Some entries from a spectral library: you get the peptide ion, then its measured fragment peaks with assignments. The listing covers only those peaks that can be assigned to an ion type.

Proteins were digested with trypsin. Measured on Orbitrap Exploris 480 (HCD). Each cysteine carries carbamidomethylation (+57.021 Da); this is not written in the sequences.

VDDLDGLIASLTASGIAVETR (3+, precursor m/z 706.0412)
* 102.055  13 <imm. E>
* 157.134  52 <int. IA-CO>
* 173.129  17 <int. SL-CO>
* 175.119  28 <y1>
* 185.128  54 <int. IA>
* 187.108  22 <a2>
* 199.179  13 <int. LI-CO>
* 201.124  36 <int. SL>
* 215.102  16 <b2>
* 227.177  13 <int. LI>
* 276.166  25 <y2>
* 330.129  36 <b3>
* 504.276  38 <y4>
* 575.318  74 <y5>
* 688.393  24 <y6>
* 728.353  27 <b7>
* 745.418  65 <y7>
* 832.454  100 <y8>
* 841.429  20 <b8>
* 903.486  51 <y9>
* 981.482  19 <b10-H2O>
* 1004.536  52 <y10>
Estimated probability: 99%

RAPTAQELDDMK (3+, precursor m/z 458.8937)
* 101.071  47 <imm. Q>
* 102.055  25 <imm. E>
* 104.053  8 <imm. M>
* 129.102  100 <y1-H2O>
* 130.086  13 <y1-NH3>
* 147.113  36 <y1>
* 204.621  10 <b4-H2O++>
* 228.146  23 <b2>
* 240.138  22 <b5-H2O++>
* 278.153  49 <y2>
* 344.142  10 <int. LDD>
* 393.179  16 <y3>
* 408.235  56 <b4-H2O>
* 426.245  56 <b4>
* 469.287  22 <a5>
* 497.282  61 <b5>
* 508.206  31 <y4>
* 621.291  38 <y5>
* 625.342  24 <b6>
* 732.320  14 <y6-H2O>
* 750.331  44 <y6>
* 754.381  15 <b7>
* 861.367  31 <y7-NH3>
* 878.394  7 <y7>
Estimated probability: 99%

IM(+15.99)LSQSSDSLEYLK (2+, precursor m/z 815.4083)
* 101.071  7 <imm. Q>
* 129.102  19 <y1-H2O>
* 130.086  7 <y1-NH3>
* 136.076  18 <imm. Y>
* 147.112  18 <y1>
* 197.128  14 <b2-CH4SO>
* 233.132  10 <a2>
* 260.198  12 <y2>
* 261.126  100 <b2>
* 374.210  32 <b3>
* 423.266  11 <y3>
* 461.246  11 <b4>
* 552.304  13 <y4>
* 752.430  11 <y6>
* 806.407  7 <precursor-H2O++>
* 867.454  7 <y7>
* 954.481  22 <y8>
* 1041.508  50 <y9>
* 1152.531  15 <y10-NH3>
* 1169.572  30 <y10>
* 1256.596  73 <y11>
* 1351.699  6 <y12-H2O>
* 1352.676  7 <y12-NH3>
* 1369.681  86 <y12>
Estimated probability: 99%

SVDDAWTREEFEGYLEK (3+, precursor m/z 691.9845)
* 102.055  4 <imm. E>
* 120.081  30 <imm. F>
* 129.102  16 <y1-H2O>
* 130.086  6 <y1-NH3>
* 136.076  12 <imm. Y>
* 147.113  12 <y1>
* 159.094  3 <imm. W>
* 159.113  100 <a2>
* 187.108  26 <b2>
* 258.145  5 <y2-H2O>
* 302.134  3 <b3>
* 389.241  5 <y3>
* 609.328  5 <y5>
* 700.836  5 <y11++>
* 701.343  5 <y11++ M+1>
* 793.879  11 <y12++>
* 829.398  11 <y13++>
* 885.425  4 <y7>
* 886.911  8 <y14++>
* 935.422  5 <y15-H2O++>
* 944.424  55 <y15++>
Estimated probability: 99%

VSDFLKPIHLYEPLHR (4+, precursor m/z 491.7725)
* 102.055  14 <imm. E>
* 110.071  75 <imm. H>
* 120.081  100 <imm. F>
* 136.076  39 <imm. Y>
* 159.112  45 <a2>
* 175.119  55 <y1>
* 187.108  33 <b2>
* 261.661  18 <y4++>
* 312.178  17 <y2>
* 350.135  33 <int. SDF>
* 425.261  14 <y3>
* 522.315  78 <y4>
* 532.782  11 <y8++>
* 637.849  33 <y10++>
* 651.359  43 <y5>
* 701.904  22 <y11++>
* 814.419  81 <y6>
* 927.508  37 <y7>
Estimated probability: 99%

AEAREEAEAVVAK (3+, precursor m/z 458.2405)
* 101.107  5 <imm. K>
* 102.055  65 <imm. E>
* 129.102  48 <y1-H2O>
* 130.086  20 <y1-NH3>
* 143.118  36 <int. AV-CO>
* 147.113  46 <y1>
* 171.113  22 <int. AV>
* 173.092  100 <a2>
* 200.140  9 <y2-H2O>
* 201.087  56 <b2>
* 201.123  4 <y2-NH3>
* 218.150  52 <y2>
* 270.182  6 <int. AVV>
* 272.125  4 <b3>
* 317.218  35 <y3>
* 416.287  16 <y4>
* 486.228  12 <int. EARE>
* 487.322  36 <y5>
* 551.307  4 <y10++>
* 557.265  11 <b5>
* 577.813  8 <y11-H2O++>
* 586.817  55 <y11++>
* 598.357  5 <y6-H2O>
* 616.370  23 <y6>
* 642.332  8 <y12-H2O++>
* 651.340  26 <y12++>
* 668.299  5 <b6-H2O>
* 686.311  36 <b6>
* 687.414  7 <y7>
* 757.348  37 <b7>
* 886.388  17 <b8>
* 957.441  10 <b9>
* 1155.569  4 <b11>
Estimated probability: 99%